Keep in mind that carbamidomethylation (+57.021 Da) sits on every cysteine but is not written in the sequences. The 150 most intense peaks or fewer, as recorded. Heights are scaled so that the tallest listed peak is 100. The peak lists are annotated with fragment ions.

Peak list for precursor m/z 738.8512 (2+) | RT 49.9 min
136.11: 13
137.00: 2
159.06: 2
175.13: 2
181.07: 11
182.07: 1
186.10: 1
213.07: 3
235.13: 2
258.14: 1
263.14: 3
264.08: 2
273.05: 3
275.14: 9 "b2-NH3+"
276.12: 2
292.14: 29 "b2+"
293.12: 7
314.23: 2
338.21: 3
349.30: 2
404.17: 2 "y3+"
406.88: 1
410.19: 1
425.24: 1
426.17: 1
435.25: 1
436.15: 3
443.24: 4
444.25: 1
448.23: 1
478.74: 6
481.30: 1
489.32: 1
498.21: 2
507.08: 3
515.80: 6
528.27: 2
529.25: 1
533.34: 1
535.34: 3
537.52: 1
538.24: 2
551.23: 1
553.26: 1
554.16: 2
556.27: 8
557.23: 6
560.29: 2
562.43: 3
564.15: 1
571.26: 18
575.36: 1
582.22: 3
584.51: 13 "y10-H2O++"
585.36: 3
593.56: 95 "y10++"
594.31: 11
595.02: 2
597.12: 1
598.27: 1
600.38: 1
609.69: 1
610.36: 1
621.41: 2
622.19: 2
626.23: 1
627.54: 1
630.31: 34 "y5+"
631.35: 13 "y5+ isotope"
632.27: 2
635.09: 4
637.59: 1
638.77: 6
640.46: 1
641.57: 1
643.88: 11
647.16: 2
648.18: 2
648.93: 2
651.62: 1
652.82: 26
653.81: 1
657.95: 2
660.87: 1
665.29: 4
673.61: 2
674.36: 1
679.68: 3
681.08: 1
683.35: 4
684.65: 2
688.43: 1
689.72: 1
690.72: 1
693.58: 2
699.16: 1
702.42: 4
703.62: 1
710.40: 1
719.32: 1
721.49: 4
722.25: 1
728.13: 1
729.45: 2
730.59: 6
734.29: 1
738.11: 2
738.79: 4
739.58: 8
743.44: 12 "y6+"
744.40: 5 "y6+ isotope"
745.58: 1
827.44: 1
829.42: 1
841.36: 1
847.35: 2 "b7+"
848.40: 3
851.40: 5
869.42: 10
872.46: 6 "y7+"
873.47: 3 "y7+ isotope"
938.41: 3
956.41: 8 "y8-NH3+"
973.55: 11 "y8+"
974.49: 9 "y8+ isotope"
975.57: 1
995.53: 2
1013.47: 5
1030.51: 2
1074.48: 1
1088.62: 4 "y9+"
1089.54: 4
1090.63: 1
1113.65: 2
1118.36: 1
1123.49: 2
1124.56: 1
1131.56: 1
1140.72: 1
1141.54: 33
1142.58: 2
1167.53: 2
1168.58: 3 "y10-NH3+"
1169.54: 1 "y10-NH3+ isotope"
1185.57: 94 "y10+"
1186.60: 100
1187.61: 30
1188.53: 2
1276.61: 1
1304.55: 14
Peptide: YQPDTELPETQR 99%
Chemical formula: C63H97N17O24
Calculated monoisotopic mass: 1475.6892 Da
Backbone bonds with an ion: 7 of 11
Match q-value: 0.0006
From protein: Protein moonraker (KIAA0753, Q2KHM9)
Protein positions: 441-452
Organism: Homo sapiens
Neutral mass: 1475.688 Da
Order not shown by the fragments: Y1-Q2, P8-E9, T10-R12

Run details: Sample organism: Homo sapiens. Conditions of this sample: strain: HEK293 Flp-In T-REx; material: centrosome-nucleus complexes; extract: streptavidin pull-down (BioID). Cleavage enzyme: trypsin. Instrument = Orbitrap Fusion; fragmentation = CID. The fragment scans are low resolution (about ±0.5 m/z).